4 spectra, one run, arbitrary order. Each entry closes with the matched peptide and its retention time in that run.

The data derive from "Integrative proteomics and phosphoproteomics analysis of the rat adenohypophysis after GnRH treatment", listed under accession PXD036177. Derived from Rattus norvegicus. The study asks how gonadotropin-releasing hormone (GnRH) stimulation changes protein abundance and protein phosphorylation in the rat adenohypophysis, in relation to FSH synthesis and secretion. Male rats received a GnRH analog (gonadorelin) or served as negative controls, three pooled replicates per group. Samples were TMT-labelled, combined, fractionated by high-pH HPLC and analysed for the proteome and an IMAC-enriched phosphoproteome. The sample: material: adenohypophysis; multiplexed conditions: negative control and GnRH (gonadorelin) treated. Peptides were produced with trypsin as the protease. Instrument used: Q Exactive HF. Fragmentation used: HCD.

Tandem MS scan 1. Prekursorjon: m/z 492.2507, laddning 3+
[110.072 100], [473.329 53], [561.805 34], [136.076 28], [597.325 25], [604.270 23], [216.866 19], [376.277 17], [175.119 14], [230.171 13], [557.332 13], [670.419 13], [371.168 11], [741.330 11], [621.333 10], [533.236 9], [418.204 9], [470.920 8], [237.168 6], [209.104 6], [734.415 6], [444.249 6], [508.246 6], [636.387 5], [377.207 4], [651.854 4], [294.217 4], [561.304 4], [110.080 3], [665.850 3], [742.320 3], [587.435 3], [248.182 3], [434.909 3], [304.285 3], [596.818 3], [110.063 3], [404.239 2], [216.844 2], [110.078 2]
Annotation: 175.119 is y(1); 418.204 is y(3); 533.236 is y(4); 604.270 is y(5); 741.330 is y(6); 371.168 is y(6)++; 377.207 is b(1); 508.246 is b(2); 621.333 is b(3); 734.415 is b(4); 444.249 is b(2)-CH4SO; 557.332 is b(3)-CH4SO; 670.419 is b(4)-CH4SO; 470.920 is precursor-CH4SO+++; 209.104 is int(HA); 110.072 is immonium H; 230.171 is intact tag
Proposed sequence: [TMT6plex]-M[Oxidation]MLIHADQDR
Estimated probability: 95%
Elution time: 21.7 minutes

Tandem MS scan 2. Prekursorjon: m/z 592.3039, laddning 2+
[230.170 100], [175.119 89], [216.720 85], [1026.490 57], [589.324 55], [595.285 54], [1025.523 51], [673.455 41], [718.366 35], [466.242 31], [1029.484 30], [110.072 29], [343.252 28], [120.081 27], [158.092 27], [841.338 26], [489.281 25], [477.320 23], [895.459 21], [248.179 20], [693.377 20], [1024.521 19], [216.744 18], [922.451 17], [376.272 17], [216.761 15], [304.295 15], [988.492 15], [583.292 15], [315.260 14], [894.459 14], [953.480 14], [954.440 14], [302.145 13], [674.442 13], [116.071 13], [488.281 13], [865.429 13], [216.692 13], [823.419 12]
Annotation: 175.119 is y(1); 466.242 is y(4); 595.285 is y(5); 343.252 is b(1); 589.324 is b(3); 718.366 is b(4); 865.429 is b(5); 922.451 is b(6); 158.092 is y(1)-NH3; 302.145 is y(3)-NH3; 315.260 is a(1); 894.459 is a(6); 120.081 is immonium F; 230.170 is intact tag
Proposed sequence: [TMT6plex]-IMDEFGSR
Estimated probability: 99%
Elution time: 36.1 minutes

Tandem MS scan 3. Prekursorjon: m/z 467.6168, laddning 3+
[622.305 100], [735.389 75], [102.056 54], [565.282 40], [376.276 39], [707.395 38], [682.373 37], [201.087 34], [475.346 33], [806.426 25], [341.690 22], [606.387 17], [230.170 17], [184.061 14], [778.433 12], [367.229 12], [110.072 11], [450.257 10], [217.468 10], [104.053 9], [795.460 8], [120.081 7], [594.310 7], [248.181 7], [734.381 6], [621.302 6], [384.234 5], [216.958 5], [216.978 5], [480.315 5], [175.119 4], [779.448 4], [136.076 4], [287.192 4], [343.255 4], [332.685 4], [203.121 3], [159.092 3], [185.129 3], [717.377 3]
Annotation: 376.276 is y(1); 475.346 is y(2); 606.387 is y(3); 367.229 is b(1); 480.315 is b(2); 682.373 is b(4); 341.690 is b(4)++; 795.460 is b(5); 332.685 is b(4)-H2O++; 104.053 is immonium M; 110.072 is immonium H; 230.170 is intact tag
Proposed sequence: [TMT6plex]-HLSDIMVK[TMT6plex]
Estimated probability: 99%
Elution time: 34.2 minutes

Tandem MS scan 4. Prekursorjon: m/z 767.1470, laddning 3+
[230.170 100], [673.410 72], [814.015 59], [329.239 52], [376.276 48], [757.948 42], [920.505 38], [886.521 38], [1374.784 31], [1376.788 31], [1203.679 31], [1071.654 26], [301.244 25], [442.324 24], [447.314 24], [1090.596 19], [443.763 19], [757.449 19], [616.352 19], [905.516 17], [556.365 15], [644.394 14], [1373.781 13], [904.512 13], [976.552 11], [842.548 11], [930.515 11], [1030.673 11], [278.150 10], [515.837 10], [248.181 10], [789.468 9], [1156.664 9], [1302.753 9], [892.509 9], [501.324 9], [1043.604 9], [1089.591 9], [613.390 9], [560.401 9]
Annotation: 376.276 is y(1); 447.314 is y(2); 673.410 is y(4); 1030.673 is y(5); 515.837 is y(5)++; 842.548 is y(11)++; 501.324 is b(3); 616.352 is b(4); 930.515 is b(7); 1043.604 is b(8); 814.015 is b(11)++; 230.170 is intact tag
Proposed sequence: [TMT6plex]-TAVDQSVLLLK[TMT6plex]PEAK[TMT6plex]
Estimated probability: 99%
Elution time: 45.7 minutes